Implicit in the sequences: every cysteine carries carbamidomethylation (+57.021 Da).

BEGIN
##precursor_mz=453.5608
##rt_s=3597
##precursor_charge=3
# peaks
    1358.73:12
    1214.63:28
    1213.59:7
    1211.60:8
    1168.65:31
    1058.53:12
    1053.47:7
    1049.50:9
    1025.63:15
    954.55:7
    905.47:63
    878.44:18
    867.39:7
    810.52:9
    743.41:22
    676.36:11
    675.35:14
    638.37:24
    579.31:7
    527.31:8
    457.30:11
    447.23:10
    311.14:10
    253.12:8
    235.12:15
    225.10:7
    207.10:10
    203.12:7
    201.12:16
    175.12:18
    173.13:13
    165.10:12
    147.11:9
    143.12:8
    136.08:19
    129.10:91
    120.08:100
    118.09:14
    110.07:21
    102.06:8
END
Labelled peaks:
ion	m/z
Imm-F	120.08
Imm-H	110.07
y1	118.09
y12	1211.60
b10-H2O	1053.47
Candidate: FQSHDAADKAAVV
Certainty: weak

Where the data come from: In terms of species, the sample is from Mus musculus. Enzyme: none (no digestion step). Which instrument? Q Exactive.